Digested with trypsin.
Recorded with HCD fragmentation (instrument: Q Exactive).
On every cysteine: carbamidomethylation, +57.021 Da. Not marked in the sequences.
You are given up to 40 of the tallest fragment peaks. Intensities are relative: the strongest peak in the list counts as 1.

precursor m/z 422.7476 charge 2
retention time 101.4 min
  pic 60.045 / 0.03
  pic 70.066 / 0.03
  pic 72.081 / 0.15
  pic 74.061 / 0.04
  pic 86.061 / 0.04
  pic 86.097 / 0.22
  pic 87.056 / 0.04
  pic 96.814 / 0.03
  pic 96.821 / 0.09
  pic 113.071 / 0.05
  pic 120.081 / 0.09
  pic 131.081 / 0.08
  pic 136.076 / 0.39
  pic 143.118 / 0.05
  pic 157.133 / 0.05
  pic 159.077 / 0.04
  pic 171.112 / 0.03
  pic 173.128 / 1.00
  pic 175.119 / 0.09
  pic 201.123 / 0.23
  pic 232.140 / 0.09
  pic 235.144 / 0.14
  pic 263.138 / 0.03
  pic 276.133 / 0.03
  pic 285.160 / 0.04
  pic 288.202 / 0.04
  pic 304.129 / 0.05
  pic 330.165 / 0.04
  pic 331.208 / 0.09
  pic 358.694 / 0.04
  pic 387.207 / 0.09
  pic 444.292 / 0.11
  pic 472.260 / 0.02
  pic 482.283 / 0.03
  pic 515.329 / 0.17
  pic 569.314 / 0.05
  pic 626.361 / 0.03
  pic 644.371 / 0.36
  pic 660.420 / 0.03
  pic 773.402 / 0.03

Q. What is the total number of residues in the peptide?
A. Its length is 8 residues.

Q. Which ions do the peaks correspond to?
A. 175.119 = y(1)+, 232.140 = y(2)+, 331.208 = y(3)+, 444.292 = y(4)+, 515.329 = y(5)+, 644.371 = y(6)+, 201.123 = b(2)+, 330.165 = b(3)+, 626.361 = y(6)-H2O+, 60.045 = a(1)+, 173.128 = a(2)+, 72.081 = imm V, 86.097 = imm L/I

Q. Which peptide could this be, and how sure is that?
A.
#1 SIEALVGR | 99%

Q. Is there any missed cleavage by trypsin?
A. No.

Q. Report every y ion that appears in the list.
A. y1, y2, y3, y4, y5 and y6.